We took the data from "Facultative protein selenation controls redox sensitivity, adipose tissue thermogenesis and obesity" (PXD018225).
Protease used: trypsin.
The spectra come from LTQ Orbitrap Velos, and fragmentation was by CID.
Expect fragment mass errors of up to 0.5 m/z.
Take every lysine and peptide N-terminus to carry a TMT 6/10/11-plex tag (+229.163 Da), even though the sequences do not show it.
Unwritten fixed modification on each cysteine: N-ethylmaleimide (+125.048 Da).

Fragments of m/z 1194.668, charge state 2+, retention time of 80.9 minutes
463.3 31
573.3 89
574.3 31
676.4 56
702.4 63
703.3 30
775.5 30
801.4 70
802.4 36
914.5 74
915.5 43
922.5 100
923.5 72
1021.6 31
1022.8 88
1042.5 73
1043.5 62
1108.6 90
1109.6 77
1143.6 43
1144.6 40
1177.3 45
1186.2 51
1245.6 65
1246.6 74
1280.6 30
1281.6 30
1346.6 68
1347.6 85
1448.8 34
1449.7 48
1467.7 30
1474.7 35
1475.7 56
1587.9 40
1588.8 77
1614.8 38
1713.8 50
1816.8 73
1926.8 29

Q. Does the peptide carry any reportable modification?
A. None.

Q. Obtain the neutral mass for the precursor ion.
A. 2387.321 Da; that is (m/z − 1.00728) times 2.

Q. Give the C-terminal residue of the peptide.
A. The residue is lysine (K).

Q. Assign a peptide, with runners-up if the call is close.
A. DLDEVLQTHSVFVNVSK
Match confidence: 99%

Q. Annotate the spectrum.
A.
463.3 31 y2
573.3 89 b3
574.3 31 b3 M+1
676.4 56 y4
702.4 63 b4
703.3 30 b4 M+1
775.5 30 y5
801.4 70 b5
802.4 36 b5 M+1
914.5 74 b6
915.5 43 b6 M+1
922.5 100 y6
923.5 72 y6 M+1
1021.6 31 y7
1022.8 88 y16^2+
1042.5 73 b7
1043.5 62 ?
1108.6 90 y8
1109.6 77 y8 M+1
1143.6 43 b8
1144.6 40 ?
1177.3 45 ?
1186.2 51 ?
1245.6 65 y9
1246.6 74 ?
1280.6 30 b9
1281.6 30 b9 M+1
1346.6 68 y10
1347.6 85 ?
1448.8 34 ?
1449.7 48 b11-17
1467.7 30 ?
1474.7 35 y11
1475.7 56 ?
1587.9 40 y12
1588.8 77 ?
1614.8 38 ?
1713.8 50 ?
1816.8 73 ?
1926.8 29 ?